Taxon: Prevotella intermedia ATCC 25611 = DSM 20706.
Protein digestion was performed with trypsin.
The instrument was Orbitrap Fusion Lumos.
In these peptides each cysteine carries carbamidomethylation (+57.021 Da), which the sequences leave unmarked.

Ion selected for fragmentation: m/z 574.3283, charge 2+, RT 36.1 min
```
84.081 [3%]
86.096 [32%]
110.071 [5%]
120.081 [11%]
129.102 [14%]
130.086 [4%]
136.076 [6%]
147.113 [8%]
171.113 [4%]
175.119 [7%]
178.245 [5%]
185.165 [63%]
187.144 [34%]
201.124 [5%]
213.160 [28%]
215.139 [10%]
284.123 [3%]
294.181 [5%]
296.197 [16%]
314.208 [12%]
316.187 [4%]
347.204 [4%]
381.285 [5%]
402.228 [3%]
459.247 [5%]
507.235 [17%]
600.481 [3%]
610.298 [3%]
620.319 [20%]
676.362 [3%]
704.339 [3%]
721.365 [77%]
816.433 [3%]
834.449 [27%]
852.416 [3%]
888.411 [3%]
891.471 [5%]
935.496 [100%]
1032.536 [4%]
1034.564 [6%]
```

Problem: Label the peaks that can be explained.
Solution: y1 (175.119); y3 (347.204); y4 (507.235); y5 (620.319); y6 (721.365); y7 (834.449); y8 (935.496); y9 (1034.564); b2 (213.160); b3 (314.208); y6-NH3 (704.339); y7-H2O (816.433); y8-H2O++ (459.247); b3-H2O (296.197); a2 (185.165); TI-CO internal (187.144); VT internal (201.124); TI internal (215.139); TIT internal (316.187); imm L/I (86.096)

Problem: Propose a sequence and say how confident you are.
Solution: LVTITICTAR (99%)

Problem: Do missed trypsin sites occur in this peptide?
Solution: No site was missed.

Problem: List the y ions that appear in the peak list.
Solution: y1, y3, y4, y5, y6, y7, y8 and y9.

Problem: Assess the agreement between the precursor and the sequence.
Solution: Computed m/z 574.3288, giving -0.9 ppm error.